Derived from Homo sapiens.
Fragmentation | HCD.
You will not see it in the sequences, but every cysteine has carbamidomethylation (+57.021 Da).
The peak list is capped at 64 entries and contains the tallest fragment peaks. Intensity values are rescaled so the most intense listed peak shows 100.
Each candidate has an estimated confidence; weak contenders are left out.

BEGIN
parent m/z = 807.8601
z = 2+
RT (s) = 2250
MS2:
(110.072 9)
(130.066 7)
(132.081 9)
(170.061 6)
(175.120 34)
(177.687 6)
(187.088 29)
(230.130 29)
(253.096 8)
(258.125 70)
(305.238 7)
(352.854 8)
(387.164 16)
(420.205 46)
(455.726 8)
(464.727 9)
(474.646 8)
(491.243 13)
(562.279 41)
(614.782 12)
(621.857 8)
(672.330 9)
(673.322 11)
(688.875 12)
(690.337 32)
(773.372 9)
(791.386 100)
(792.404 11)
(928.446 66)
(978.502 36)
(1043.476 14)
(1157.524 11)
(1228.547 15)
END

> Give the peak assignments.
110.072 -> H immonium, 175.120 -> y1, 230.130 -> a2, 253.096 -> int(DH), 258.125 -> b2, 387.164 -> b3, 420.205 -> y4, 455.726 -> y9-H2O^2+, 464.727 -> y9^2+, 491.243 -> y5, 562.279 -> y6, 614.782 -> y12^2+, 690.337 -> y7, 773.372 -> y8-H2O, 791.386 -> y8, 928.446 -> y9, 1043.476 -> y10, 1157.524 -> y11, 1228.547 -> y12

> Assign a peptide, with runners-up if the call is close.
{"AWEANDHTQAAGGMR": "firm, 99%"}

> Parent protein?
Serine/threonine-protein phosphatase 6 regulatory subunit 2 (PPP6R2, O75170), residues 459 to 473.

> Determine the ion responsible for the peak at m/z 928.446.
m/z 928.446 is identified as y9, representing the last 9 residues (HTQAAGGMR), charge 1+.

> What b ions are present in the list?
b2 and b3.

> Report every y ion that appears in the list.
y1, y4, y5, y6, y7, y8, y9, y10, y11 and y12.